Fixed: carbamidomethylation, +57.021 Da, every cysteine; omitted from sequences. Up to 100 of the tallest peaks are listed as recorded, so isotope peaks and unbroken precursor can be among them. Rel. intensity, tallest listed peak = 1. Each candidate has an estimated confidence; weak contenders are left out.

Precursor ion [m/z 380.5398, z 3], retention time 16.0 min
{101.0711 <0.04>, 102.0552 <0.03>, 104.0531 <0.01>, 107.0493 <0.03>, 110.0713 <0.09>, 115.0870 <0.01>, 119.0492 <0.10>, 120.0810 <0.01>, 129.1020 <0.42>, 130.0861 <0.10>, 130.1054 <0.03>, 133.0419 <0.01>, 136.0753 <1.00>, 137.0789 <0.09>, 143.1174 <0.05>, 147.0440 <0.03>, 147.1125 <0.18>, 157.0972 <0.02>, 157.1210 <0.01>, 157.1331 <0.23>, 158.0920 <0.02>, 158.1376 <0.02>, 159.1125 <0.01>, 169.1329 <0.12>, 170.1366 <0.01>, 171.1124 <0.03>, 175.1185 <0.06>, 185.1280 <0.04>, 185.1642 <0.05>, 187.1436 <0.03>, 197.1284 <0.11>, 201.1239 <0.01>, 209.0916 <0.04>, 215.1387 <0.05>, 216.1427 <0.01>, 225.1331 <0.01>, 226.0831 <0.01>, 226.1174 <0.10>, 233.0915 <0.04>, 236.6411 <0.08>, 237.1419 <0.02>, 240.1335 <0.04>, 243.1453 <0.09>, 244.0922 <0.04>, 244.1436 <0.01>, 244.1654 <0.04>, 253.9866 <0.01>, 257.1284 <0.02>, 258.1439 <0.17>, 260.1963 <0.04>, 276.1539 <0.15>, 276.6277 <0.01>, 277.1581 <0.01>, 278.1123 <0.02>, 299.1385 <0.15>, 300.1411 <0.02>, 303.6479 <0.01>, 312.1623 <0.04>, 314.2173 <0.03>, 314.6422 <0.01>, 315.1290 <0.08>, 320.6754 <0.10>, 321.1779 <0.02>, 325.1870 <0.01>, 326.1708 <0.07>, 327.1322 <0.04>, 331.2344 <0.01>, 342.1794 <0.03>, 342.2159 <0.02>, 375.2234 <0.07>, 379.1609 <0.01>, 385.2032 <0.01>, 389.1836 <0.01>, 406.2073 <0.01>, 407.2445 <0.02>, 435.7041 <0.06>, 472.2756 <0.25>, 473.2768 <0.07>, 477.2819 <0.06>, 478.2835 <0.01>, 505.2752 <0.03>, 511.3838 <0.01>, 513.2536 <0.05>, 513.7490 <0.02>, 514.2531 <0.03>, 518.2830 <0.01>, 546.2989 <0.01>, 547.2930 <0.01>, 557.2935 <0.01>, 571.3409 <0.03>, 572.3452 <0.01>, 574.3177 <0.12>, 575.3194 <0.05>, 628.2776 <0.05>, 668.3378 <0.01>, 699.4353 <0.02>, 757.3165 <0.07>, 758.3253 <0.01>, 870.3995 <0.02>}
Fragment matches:
immonium E: 102.06
y1-H2O: 129.10
y1-NH3: 130.09
y1-H2O isotope: 130.11
immonium Y: 136.08
immonium Y isotope: 137.08
y1: 147.11
internal-VP-CO: 169.13
internal-VP-CO isotope: 170.14
internal-VP: 197.13
y4^2+: 236.64
y4^2+ isotope: 237.14
internal-NK: 243.15
y2-H2O: 258.14
y2: 276.15
b4-NH3^2+: 276.63
y2 isotope: 277.16
internal-YN: 278.11
a2: 299.14
a2 isotope: 300.14
internal-PVE: 326.17
b2: 327.13
y3: 375.22
internal-YNK: 406.21
y7^2+: 407.24
y4: 472.28
y4 isotope: 473.28
internal-YNKV: 505.28
y5: 571.34
y5 isotope: 572.35
b5: 668.34
y6: 699.44
Candidate peptides:
1. YYNKVPVEK 0.99
Mods: none; Chemical formula: C54H82N12O15; Precursor mass error: -4.1 ppm; Matched intensity: 59%; From protein: DNA topoisomerase 1 (TOP1, P11387); Residues the ladder does not order: none
Probably mixed in: LGVIEDHSNR, 3+, precursor 380.53. Ions: b2 171.11, y1 175.12, y4 513.25, y5 628.28, y6 757.32, y7 870.40

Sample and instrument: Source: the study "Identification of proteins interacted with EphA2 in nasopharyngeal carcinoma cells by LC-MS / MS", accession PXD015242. Organism of origin: Homo sapiens. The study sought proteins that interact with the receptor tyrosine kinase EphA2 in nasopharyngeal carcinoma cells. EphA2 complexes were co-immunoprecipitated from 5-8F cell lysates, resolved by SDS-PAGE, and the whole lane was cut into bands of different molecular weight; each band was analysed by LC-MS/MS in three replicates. The protein sample was treated with trypsin for digestion. Fragmentation: HCD; instrument: Q Exactive.